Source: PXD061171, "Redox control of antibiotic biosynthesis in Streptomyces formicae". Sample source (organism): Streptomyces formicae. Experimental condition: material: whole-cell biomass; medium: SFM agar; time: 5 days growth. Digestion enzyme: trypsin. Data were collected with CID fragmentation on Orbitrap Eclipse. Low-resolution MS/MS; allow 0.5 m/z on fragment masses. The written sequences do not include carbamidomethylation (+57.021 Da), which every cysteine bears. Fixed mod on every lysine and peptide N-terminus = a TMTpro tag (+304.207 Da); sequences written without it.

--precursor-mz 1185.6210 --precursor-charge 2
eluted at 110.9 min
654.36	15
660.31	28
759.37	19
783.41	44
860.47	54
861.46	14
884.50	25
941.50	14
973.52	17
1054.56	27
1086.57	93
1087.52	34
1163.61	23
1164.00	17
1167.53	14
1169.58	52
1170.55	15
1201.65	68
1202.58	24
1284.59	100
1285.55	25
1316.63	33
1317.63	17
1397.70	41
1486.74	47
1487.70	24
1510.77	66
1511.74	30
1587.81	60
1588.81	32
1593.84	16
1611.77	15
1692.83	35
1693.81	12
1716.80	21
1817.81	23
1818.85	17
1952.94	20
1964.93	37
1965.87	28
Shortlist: {"TFTETGLDDLITVLEGDAR": "firm, 99%"}
Modified residues: only the fixed ones; Precursor error: -0.5 ppm; Share of listed intensity explained: 96%; Backbone bonds with an ion: 14 of 18; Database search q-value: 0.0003; Organism: Streptomyces formicae
Fragment assignments: 654.36 -> b3, 660.31 -> y6, 759.37 -> y7, 783.41 -> b4, 860.47 -> y8, 861.46 -> y8 iso1, 884.50 -> b5, 941.50 -> b6, 973.52 -> y9, 1054.56 -> b7, 1086.57 -> y10, 1087.52 -> y10 iso1, 1169.58 -> b8, 1170.55 -> b8 iso1, 1201.65 -> y11, 1202.58 -> y11 iso1, 1284.59 -> b9, 1285.55 -> b9 iso1, 1316.63 -> y12, 1317.63 -> y12 iso1, 1397.70 -> b10, 1486.74 -> y14, 1487.70 -> y14 iso1, 1510.77 -> b11, 1511.74 -> b11 iso1, 1587.81 -> y15, 1588.81 -> y15 iso1, 1593.84 -> b12-H2O, 1611.77 -> b12, 1692.83 -> b13-H2O, 1693.81 -> b13-H2O iso1, 1716.80 -> y16, 1817.81 -> y17, 1818.85 -> y17 iso1, 1952.94 -> b15, 1964.93 -> y18, 1965.87 -> y18 iso1